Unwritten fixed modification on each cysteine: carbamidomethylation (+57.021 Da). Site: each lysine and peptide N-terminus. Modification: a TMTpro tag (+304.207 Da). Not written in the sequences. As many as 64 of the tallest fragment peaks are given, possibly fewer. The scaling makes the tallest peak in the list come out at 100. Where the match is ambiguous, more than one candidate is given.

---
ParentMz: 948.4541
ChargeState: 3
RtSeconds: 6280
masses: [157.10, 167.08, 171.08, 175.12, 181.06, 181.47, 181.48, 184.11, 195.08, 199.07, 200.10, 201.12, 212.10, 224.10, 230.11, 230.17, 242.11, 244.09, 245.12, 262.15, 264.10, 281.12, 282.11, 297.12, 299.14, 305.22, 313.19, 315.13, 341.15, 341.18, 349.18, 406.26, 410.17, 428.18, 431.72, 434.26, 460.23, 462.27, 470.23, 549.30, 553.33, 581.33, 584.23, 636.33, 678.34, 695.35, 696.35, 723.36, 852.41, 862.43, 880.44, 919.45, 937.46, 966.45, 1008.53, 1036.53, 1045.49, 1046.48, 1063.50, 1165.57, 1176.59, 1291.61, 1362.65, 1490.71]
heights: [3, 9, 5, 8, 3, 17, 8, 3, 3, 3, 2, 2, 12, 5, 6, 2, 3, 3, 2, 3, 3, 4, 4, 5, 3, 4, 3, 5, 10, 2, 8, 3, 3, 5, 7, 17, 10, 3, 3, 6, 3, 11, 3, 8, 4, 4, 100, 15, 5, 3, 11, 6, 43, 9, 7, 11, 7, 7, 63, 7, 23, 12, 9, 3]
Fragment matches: 175.12 -> y1 | 262.15 -> y2 | 349.18 -> y3 | 462.27 -> y4 | 549.30 -> y5 | 636.33 -> y6 | 723.36 -> y7 | 852.41 -> y8 | 966.45 -> y9 | 1063.50 -> y10 | 1176.59 -> y11 | 1291.61 -> y12 | 1362.65 -> y13 | 1490.71 -> y14 | 434.26 -> b1 | 581.33 -> b2 | 696.35 -> b3 | 880.44 -> b5 | 937.46 -> b6 | 1036.53 -> b7 | 1165.57 -> b8 | 245.12 -> y2-NH3 | 1045.49 -> y10-H2O | 1046.48 -> y10-NH3 | 678.34 -> b3-H2O | 862.43 -> b5-H2O | 919.45 -> b6-H2O | 406.26 -> a1 | 553.33 -> a2 | 1008.53 -> a7 | 157.10 -> int. GV | 184.11 -> int. PN-CO | 200.10 -> int. QA | 201.12 -> int. SL | 212.10 -> int. PN | 224.10 -> int. PSG-H2O | 230.11 -> int. TQ | 242.11 -> int. PSG | 244.09 -> int. NE | 315.13 -> int. QAD | 341.15 -> int. PNE | 341.18 -> int. PSGV | 428.18 -> int. PNES | 470.23 -> int. PSGVE | 305.22 -> whole tag
Top hit: EFDPSGVESTQADLPNESSSLSSR (99%)
Monoisotopic mass: 2842.3429 Da; Share of listed intensity explained: 83%; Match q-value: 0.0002; Protein: Ankyrin-2 (Ank2, Q8C8R3); Protein positions: 2786-2809; Protein's organism: Mus musculus; Precursor neutral mass: 2842.340 Da; Order taken from the database: P4-S5, S9-T10

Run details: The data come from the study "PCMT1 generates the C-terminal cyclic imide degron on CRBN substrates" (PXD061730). The study's record names Homo sapiens and Mus musculus. Protein digestion was performed with trypsin. Which instrument and fragmentation? Orbitrap Eclipse and HCD.